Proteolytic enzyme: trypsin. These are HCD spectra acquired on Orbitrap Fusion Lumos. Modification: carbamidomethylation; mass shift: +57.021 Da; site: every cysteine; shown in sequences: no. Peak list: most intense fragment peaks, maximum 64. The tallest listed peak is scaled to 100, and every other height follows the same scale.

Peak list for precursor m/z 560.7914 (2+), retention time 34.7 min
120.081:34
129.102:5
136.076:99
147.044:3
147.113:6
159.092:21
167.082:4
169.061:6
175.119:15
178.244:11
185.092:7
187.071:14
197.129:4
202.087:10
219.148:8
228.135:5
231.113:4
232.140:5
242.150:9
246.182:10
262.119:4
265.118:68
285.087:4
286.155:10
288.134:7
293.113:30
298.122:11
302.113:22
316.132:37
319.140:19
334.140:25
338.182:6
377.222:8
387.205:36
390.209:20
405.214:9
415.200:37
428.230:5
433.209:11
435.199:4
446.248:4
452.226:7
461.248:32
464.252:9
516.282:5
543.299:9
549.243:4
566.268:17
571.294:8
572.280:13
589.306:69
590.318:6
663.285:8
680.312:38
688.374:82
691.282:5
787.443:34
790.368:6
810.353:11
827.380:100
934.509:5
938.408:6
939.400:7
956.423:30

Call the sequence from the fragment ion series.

The uncharged mass of the precursor at m/z 560.7914 (2+) is 1119.568 Da.

Take water plus a proton (19.018) as the start and read the y series from the C-terminus:
y1 175.119: +156.101 = R
y2 232.140: +57.021 = G
y4 390.209: +158.069 = maybe A + S, or G + T; order not shown
y5 461.248: +71.039 = A
y6 589.306: +128.058 = Q
y7 688.374: +99.068 = V
y8 787.443: +99.069 = V
y9 934.509: +147.066 = F
End of the y ladder to MH+: 186.07 = maybe W, or A + D, or E + G; order not shown

b ions, from the N-terminus, starting at a proton (1.007):
b 187.071: +186.064 = maybe W, or A + D, or E + G; order not shown
b 334.140: +147.069 = F
b 433.209: +99.069 = V

These steps get as far as [gap 186.064]FVVQA[gap 158.069]GR, leaving the gaps open.

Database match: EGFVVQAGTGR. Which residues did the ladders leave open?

EG accounts for the 186.064 gap (calc. 186.064).
GT accounts for the 158.069 gap (calc. 158.069).
The peptide's calculated mass is 1119.567 Da.

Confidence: 0.99
Peak labels: [(688.374, "y7"), (589.306, "y6"), (415.200, "b4-18"), (316.132, "b3-18"), (120.081, "imm. F"), (787.443, "y8"), (461.248, "y5"), (334.140, "b3"), (390.209, "y4"), (175.119, "y1"), (187.071, "b2"), (572.280, "y6-17"), (433.209, "b4"), (405.214, "a4"), (571.294, "y6-18"), (169.061, "b2-18"), (934.509, "y9"), (232.140, "y2")]
Further peaks fit a co-eluting peptide: YEFNNNYR (2+, m/z 560.25): b2 293.113, y2 338.182, y3 452.226, y4 566.268, y5 680.312, y6 827.380, y7 956.423